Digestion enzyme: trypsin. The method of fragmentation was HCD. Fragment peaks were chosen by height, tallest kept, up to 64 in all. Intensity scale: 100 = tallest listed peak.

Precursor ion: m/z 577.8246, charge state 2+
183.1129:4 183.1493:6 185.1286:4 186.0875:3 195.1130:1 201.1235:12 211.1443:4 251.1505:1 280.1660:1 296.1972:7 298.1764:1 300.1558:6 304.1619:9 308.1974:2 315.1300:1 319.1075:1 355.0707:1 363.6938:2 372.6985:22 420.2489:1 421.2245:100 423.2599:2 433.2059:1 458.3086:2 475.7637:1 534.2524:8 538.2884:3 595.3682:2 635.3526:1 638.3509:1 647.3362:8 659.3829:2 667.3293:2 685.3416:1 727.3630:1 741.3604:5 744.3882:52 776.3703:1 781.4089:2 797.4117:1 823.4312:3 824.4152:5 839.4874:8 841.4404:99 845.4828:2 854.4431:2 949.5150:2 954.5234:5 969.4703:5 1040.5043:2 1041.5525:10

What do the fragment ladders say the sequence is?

The neutral mass calculated from the precursor m/z 577.8246 and charge 2+ is 1153.635 Da.

y series, C-terminal residue first, counted from water plus a proton (19.018):
y2 304.1619: +285.1441 = a gap (could be E + R, or V + W, in either order)
y3 433.2059: +129.0440 = E
y4 534.2524: +101.0465 = T
y5 647.3362: +113.0838 = L/I
y6 744.3882: +97.0520 = P
y7 841.4404: +97.0522 = P
y8 954.5234: +113.0830 = L/I
y9 1041.5525: +87.0291 = S
MH+ - last y ion: 113.09 = L/I

Together the steps give LSLPPLTE<gap 285.1441>, with each open stretch written as its mass. Leu and Ile weigh the same, so both are written L.

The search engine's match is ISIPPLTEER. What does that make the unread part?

285.1441 Da is ER, whose residues add up to 285.144.
Peptide mass: 1153.634 Da (calculated).

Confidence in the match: 99%
Peaks accounted for: 183.11 b2-H2O+, 183.15 IP-CO internal, 195.11 PP internal, 201.12 b2+, 211.14 IP internal, 280.17 SIP-H2O internal, 296.20 b3-H2O+, 298.18 SIP internal, 304.16 y2+, 308.20 IPP internal, 363.69 y6-H2O++, 372.70 y6++, 421.22 y7++, 433.21 y3+, 534.25 y4+, 538.29 PPLTE internal, 647.34 y5+, 667.33 PPLTEE internal, 727.36 y6-NH3+, 744.39 y6+, 823.43 y7-H2O+, 824.42 y7-NH3+, 841.44 y7+, 954.52 y8+, 1041.55 y9+